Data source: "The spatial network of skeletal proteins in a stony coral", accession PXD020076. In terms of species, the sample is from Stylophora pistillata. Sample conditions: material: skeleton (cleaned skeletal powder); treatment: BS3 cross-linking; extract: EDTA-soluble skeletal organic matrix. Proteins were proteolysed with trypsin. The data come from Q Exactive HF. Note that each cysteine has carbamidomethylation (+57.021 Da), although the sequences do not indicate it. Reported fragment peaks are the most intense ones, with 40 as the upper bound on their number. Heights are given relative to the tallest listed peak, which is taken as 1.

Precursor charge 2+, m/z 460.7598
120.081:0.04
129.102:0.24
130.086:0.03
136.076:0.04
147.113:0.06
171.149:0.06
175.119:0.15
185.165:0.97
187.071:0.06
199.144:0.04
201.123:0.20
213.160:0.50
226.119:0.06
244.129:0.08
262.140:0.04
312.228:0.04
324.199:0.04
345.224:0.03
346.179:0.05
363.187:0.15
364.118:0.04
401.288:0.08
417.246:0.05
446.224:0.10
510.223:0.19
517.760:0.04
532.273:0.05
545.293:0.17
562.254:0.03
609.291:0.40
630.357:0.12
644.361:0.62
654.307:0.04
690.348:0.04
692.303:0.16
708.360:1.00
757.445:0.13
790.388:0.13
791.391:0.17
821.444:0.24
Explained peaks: [(147.113, "y1"), (262.140, "y2"), (363.187, "y3"), (510.223, "y4"), (609.291, "y5"), (708.360, "y6"), (821.444, "y7"), (213.160, "b2"), (312.228, "b3"), (129.102, "y1-18"), (130.086, "y1-17"), (244.129, "y2-18"), (446.224, "y4-64"), (545.293, "y5-64"), (644.361, "y6-64"), (690.348, "y6-18"), (757.445, "y7-64"), (185.165, "a2"), (171.149, "internal VV-28"), (199.144, "internal VV"), (346.179, "internal VVM[Oxidation]"), (364.118, "internal M[Oxidation]TD")]
Peptide matches: {"VLVVM[Oxidation]TDK": "almost certain"}
Mods: oxidation on M5; Formula: C40H73N9O13S; Precursor mass error: +0.2 ppm; Bonds covered: 7 of 7; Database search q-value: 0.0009; Protein: Collagen alpha-6(VI) chain (COL6A6, A0A2B4SLF6); Residues: 771-778; Neutral mass: 919.505 Da; Order not shown by the fragments: none